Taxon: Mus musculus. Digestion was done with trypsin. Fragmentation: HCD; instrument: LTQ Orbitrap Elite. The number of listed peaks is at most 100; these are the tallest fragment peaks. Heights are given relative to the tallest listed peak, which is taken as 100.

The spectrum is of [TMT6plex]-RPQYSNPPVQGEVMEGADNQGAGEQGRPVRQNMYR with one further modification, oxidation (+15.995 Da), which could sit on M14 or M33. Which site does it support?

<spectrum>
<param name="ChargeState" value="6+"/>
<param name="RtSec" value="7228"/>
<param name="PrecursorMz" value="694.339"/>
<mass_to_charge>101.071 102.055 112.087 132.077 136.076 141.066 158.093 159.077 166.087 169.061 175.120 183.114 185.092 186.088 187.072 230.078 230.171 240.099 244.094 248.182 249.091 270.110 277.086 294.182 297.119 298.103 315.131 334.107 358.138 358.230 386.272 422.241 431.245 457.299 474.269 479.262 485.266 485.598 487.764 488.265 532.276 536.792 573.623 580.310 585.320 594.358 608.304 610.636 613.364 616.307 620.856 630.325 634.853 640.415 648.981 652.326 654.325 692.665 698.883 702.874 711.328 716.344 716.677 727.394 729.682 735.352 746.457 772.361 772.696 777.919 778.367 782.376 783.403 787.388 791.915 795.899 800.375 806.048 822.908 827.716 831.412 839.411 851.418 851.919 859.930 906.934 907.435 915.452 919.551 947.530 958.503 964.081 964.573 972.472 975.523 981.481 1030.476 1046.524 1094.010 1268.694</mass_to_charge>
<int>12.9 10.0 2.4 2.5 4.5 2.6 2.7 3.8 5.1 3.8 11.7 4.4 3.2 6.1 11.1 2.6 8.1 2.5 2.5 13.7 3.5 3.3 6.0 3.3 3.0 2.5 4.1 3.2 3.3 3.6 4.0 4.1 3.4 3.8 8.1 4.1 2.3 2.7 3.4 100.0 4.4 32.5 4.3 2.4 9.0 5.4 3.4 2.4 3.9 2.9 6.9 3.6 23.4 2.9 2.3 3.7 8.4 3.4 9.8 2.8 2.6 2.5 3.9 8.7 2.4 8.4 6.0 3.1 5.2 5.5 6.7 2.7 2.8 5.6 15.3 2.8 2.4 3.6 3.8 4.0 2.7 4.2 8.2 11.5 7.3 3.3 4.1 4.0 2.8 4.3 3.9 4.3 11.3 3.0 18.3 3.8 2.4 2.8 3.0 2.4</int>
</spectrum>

The modification is on M14: [TMT6plex]-RPQYSNPPVQGEVM[Oxidation]EGADNQGAGEQGRPVRQNMYR. The ions y17^3+ at 654.325, y20^3+ at 735.352 and y15^2+ at 859.930 fit M14 and not M33.

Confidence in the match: 0.99
Identified fragments: 175.120: y1 | 711.328: y5 | 532.276: y8^2+ | 702.874: y11^2+ | 795.899: y13^2+ | 859.930: y15^2+ | 573.623: y15^3+ | 616.307: y16^3+ | 654.325: y17^3+ | 692.665: y18^3+ | 716.344: y19^3+ | 735.352: y20^3+ | 778.367: y21^3+ | 1030.476: y28^3+ | 386.272: b1 | 431.245: b5^2+ | 975.523: b6 | 488.265: b6^2+ | 536.792: b7^2+ | 585.320: b8^2+ | 1268.694: b9 | 634.853: b9^2+ | 698.883: b10^2+ | 727.394: b11^2+ | 791.915: b12^2+ | 158.093: y1-NH3 | 1046.524: y8-NH3 | 630.325: y10-NH3^2+ | 787.388: y13-NH3^2+ | 822.908: y14-NH3^2+ | 851.418: y15-NH3^2+ | 915.452: y16-NH3^2+ | 972.472: y17-NH3^2+ | 1094.010: y20-NH3^2+ | 594.358: b3-NH3 | 422.241: b5-H2O^2+ | 958.503: b6-NH3 | 479.262: b6-H2O^2+ | 783.403: b12-NH3^2+ | 947.530: a6 | 159.077: GE-CO internal | 169.061: GE-H2O internal | 186.088: QG internal | 187.072: GE internal | 230.078: DN internal | 244.094: GAD internal | 249.091: M[Oxidation]E-CO internal | 277.086: M[Oxidation]E internal | 294.182: PPV internal | 297.119: QGE-H2O internal | 315.131: QGE internal | 334.107: M[Oxidation]EG internal | 358.138: DNQ internal | 608.304: PPVQGE internal | 101.071: imm(Q) | 102.055: imm(E) | 112.087: imm(R-NH3) | 136.076: imm(Y) | 230.171: tag ion | 716.677: y19^3+ iso1 | 851.919: y15-NH3^2+ iso1